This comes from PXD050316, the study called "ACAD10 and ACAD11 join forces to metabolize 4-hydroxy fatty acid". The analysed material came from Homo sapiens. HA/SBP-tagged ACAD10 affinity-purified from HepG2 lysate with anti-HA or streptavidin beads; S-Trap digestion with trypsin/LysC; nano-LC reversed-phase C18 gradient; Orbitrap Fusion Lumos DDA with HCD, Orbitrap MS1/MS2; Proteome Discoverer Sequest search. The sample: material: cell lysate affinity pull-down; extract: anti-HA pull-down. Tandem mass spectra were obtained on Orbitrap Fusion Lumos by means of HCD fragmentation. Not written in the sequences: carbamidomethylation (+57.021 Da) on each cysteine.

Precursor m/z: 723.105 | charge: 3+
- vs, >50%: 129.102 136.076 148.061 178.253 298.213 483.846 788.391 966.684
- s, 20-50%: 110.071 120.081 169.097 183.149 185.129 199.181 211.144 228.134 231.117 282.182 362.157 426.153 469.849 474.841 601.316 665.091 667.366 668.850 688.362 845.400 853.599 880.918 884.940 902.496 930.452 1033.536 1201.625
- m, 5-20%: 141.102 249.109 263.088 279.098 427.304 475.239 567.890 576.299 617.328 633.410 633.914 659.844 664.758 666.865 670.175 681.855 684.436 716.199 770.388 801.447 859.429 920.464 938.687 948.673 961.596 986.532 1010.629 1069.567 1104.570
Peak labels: 148.061 y1, 617.328 y6, 688.362 y7, 801.447 y8, 902.496 y9, 1033.536 y10, 1104.570 y11, 1201.625 y12, 601.316 y12^2+, 853.599 b7, 427.304 b7^2+, 966.684 b8, 483.846 b8^2+, 567.890 b10^2+, 633.410 b11^2+, 1010.629 b19^2+, 948.673 b8-H2O, 474.841 b8-H2O^2+, 199.181 a2, 938.687 a8, 228.134 int(AGV), 282.182 int(IPA), 633.914 b11^2+ isotope
Rank 1: IIKRTLKIPAMTIAKNAGVE (prob. 90%)
Modified residues: none
Molecular formula: C97H175N27O26S
Calculated mass: 2166.2922 Da
Intensity explained: 36%
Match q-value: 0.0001
Protein's organism: Homo sapiens
Observed mass: 2166.293 Da
Order not shown by the fragments: I1-K7, K15-V19